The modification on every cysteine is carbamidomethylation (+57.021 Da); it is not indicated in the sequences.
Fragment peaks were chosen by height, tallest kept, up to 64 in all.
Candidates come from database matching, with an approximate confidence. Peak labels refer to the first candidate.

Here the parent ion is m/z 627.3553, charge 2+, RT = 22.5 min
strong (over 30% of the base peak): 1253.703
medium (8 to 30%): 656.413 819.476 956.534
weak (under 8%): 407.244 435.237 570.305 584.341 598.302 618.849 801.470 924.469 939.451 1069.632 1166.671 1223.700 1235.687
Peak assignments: y6 at 656.413, y7 at 819.476, y8 at 956.534, y9 at 1069.632, y10 at 1166.671, b4 at 435.237, b5 at 598.302, y7-H2O at 801.470, a4 at 407.244, a5 at 570.305, prec-NH3²⁺ at 618.849, prec at 1253.703
Candidate: SPLHYPILGTR
Reliability: 0.99
Next best: none in contention
Monoisotopic mass: 1252.6928 Da; Error: +2.6 ppm; Backbone bonds with an ion: 5 of 10; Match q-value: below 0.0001; Measured neutral mass: 1252.696 Da

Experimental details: Sample from Phytophthora nicotianae. Recorded for this sample: material: zoospore flagella membrane fraction; time: zoospore stage; medium: V8 liquid medium, then 2% water agar for 7 days, zoospores released in water; extract: membrane-enriched (Mem-PER), SDS-PAGE gel band in-gel tryptic digest. Proteins were digested with trypsin. Acquired on timsTOF Pro.